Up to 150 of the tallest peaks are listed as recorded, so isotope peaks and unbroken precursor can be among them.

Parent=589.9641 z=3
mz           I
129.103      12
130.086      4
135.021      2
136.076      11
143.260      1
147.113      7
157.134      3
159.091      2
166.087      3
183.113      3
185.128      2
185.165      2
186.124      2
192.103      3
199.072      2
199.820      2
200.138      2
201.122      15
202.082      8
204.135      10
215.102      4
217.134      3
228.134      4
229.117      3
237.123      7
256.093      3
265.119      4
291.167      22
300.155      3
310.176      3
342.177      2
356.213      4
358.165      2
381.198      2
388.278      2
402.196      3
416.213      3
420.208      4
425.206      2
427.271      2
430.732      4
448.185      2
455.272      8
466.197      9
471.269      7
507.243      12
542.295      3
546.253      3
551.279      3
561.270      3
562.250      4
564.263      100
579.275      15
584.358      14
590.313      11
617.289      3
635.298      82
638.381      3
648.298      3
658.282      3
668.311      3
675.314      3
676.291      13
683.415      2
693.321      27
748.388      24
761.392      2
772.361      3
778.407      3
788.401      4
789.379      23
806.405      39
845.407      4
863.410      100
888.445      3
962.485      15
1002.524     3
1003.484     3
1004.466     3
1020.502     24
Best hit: YTSNLNLVDLAGSESGK - 99%
Mods: none
Formula: C75H122N20O29
Calculated monoisotopic mass: 1766.8687 Da
Mass error: +1.0 ppm
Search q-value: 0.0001
Precursor neutral mass: 1766.870 Da
Order not fixed by the main ion series: Y1-T2, S3-N4
Ion assignments: y9 863.410, y6 564.263, y7 635.298, b7 806.405, b6 693.321, b9 1020.502, y8 748.388, b7-NH3 789.379, y3 291.167, y10 962.485, int(DL-CO) 201.122, b5 579.275, b6-NH3 676.291, y5 507.243, y1-H2O 129.103, immonium Y 136.076, y2 204.135, b4 466.197, int(SN) 202.082, y1 147.113, a2 237.123, y1-NH3 130.086, int(VD) 215.102, b7-H2O 788.401, y9-H2O 845.407, b2 265.119, int(NL) 228.134, b5-NH3 562.250, y4 420.208, int(DL) 229.117, b5-H2O 561.270, y7-H2O 617.289, b6-H2O 675.314, y6-H2O 546.253, b9-NH3 1003.484, a7 778.407, int(TSNL) 416.213, y4-H2O 402.196, a5 551.279, b8-NH3 888.445, int(LA-CO) 157.134, int(DLA) 300.155, b4-H2O 448.185, int(LA) 185.128, int(NLN) 342.177, int(NL-CO) 200.138, y2-H2O 186.124

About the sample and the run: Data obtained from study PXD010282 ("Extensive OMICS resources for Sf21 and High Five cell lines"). Species listed for the study: Spodoptera frugiperda and Trichoplusia ni. Sample conditions: strain: High Five; material: cells; extract: tryptic peptides, high pH reversed-phase prefractionated; method: MaxQuant Andromeda peak list, HCD FTMS. Digest: trypsin. These are deconvoluted peaks, so an ion of higher charge, the precursor included, can appear at its 1+ m/z.